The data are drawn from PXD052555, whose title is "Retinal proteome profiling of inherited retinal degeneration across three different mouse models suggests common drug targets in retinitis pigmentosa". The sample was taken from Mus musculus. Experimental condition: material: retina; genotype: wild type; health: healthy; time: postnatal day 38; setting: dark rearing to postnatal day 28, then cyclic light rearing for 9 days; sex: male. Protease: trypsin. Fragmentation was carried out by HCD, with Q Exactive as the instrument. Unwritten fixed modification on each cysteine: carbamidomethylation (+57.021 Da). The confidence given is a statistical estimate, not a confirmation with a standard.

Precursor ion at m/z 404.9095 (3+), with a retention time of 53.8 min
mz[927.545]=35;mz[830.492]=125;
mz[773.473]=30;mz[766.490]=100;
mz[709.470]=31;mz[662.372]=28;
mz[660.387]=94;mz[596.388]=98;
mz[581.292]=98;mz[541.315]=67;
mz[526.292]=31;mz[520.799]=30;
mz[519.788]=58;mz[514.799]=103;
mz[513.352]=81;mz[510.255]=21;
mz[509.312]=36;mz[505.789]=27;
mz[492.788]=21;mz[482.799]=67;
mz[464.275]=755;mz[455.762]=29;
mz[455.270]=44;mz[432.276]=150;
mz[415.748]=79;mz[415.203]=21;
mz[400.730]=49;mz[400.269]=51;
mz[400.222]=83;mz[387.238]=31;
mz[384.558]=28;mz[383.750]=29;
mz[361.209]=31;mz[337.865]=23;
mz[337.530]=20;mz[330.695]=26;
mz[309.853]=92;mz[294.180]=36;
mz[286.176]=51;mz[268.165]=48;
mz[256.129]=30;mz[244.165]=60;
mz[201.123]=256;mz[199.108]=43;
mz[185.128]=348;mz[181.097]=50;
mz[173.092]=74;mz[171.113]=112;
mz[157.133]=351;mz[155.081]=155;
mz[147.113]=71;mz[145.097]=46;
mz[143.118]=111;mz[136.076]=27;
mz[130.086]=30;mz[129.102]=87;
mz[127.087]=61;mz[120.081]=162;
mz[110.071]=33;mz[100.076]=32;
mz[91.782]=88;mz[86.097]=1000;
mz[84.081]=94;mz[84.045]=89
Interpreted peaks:
86.097	imm L/I
464.275	y8++
157.133	a2
185.128	b2
155.081	internal-PG
432.276	y8-CH4SO++
830.492	y7
171.113	internal-GL
143.118	internal-GL-CO
514.799	y9++
766.490	y7-CH4SO
596.388	y5-CH4SO
660.387	y5
84.081	imm K-NH3
309.853	y8+++
129.102	y1-H2O
513.352	y4
415.748	y7++
173.092	internal-AT
147.113	y1
541.315	y10-H2O++
482.799	y9-CH4SO++
127.087	internal-PG-CO
244.165	y2
286.176	b3
400.269	y3
181.097	internal-TP-H2O
268.165	b3-H2O
145.097	internal-AT-CO
199.108	internal-TP
927.545	y8
709.470	y6-CH4SO
387.238	y6++
773.473	y6
130.086	y1-NH3
256.129	internal-TPG
455.762	y8-NH3++
383.750	y7-CH4SO++
505.789	y9-H2O++
330.695	y5++
415.203	internal-PGLM[+15.9949]
Sequence: LATPGLM[+15.9949]IRPK 0.99
Chemical formula: C54H97N15O14S | Precursor error: +0.5 ppm | Intensity explained: 79% | Bonds covered: 9 of 10 | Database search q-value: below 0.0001 | From protein: Sodium/potassium-transporting ATPase subunit beta-2 (Atp1b2, P14231) | Protein positions: 77-87 | Order not shown by the fragments: L1-A2